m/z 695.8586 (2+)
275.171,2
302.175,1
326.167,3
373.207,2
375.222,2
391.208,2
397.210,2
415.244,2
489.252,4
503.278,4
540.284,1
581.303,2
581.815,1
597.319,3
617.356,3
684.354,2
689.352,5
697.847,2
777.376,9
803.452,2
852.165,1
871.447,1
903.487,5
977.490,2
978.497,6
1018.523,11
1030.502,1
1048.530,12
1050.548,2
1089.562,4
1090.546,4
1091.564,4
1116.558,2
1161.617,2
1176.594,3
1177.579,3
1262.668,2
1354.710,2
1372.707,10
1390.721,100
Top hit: K(hib)SADTLWDIQK
Est. probability: 90%
Not ruled out: nothing close
Modified residues: hydroxyisobutyrylation on K1 | Theoretical neutral mass: 1389.7140 Da | Precursor error: -8.2 ppm | Matched intensity: 61% | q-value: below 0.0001 | Protein match: L-lactate dehydrogenase B chain (Ldhb, P16125) | Protein's organism: Mus musculus | Order not fixed by the main ion series: T5-L6, D8-I9, Q10-K11
Peaks accounted for: 1390.721 [precursor], 1018.523 [y8], 689.352 [y5], 903.487 [y7], 1089.562 [y9], 503.278 [y4], 1176.594 [y10], 1116.558 [b9], 684.354 [b6-H2O], 373.207 [b3], 275.171 [y2], 302.175 [b2]

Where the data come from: The sample material stems from Mus musculus. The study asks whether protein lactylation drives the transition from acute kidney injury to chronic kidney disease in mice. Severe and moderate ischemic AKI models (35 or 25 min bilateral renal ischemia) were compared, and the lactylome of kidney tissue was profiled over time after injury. The sample: material: kidney. The protein sample was treated with trypsin for digestion. Spectra from timsTOF Pro. These are deconvoluted peaks, so an ion of higher charge, the precursor included, can appear at its 1+ m/z.